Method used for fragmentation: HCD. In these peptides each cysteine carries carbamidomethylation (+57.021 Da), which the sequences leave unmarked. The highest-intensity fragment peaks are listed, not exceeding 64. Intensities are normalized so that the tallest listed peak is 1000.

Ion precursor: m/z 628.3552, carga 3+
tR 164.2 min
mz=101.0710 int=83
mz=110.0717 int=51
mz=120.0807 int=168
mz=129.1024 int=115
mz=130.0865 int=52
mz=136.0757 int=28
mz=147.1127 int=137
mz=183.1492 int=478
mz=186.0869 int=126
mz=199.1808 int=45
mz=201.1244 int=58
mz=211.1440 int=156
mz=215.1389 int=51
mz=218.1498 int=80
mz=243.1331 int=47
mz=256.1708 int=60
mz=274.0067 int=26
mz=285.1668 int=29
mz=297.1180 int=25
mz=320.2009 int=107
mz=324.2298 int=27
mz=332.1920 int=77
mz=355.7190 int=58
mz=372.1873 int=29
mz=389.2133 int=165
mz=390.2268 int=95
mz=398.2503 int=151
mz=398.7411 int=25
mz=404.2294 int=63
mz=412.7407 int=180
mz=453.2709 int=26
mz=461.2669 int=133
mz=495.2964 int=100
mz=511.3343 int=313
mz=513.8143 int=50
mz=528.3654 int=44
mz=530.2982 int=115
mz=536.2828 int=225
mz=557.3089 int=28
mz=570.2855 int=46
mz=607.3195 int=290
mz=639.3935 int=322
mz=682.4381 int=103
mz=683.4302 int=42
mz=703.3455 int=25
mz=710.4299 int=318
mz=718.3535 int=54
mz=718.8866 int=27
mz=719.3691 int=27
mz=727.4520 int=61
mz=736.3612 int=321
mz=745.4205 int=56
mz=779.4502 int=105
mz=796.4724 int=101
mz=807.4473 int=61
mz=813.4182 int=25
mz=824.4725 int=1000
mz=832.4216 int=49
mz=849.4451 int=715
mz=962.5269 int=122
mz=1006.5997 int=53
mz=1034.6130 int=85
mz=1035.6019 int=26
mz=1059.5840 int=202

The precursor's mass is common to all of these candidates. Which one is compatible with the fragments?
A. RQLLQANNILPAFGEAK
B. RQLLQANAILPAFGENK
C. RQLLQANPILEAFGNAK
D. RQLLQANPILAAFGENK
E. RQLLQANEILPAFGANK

Option C. Looking at matched b and y ions, we get 15 for A, 13 for B, 23 for C, 18 for D and 17 for E.

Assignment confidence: high
Fragment annotation:
ion	m/z
y1+	147.1127
y2+	218.1498
y3+	332.1920
y4+	389.2133
y5+	536.2828
y6+	607.3195
y7+	736.3612
y8+	849.4451
y9+	962.5269
y10+	1059.5840
y10++	530.2982
b2+	285.1668
b3+	398.2503
b4+	511.3343
b4++	256.1708
b5+	639.3935
b5++	320.2009
b6+	710.4299
b6++	355.7190
b7+	824.4725
b7++	412.7407
b8++	461.2669
b9+	1034.6130
y1-H2O+	129.1024
y1-NH3+	130.0865
y2-NH3+	201.1244
y4-NH3+	372.1873
y7-H2O+	718.3535
y8-NH3+	832.4216
b7-NH3+	807.4473
b7-NH3++	404.2294
a6+	682.4381
internal PI-CO	183.1492
internal AN	186.0869
internal PI	211.1440
internal LE-CO	215.1389
internal LE	243.1331
internal PIL	324.2298
internal PILE	453.2709
immonium Q	101.0710
immonium F	120.0807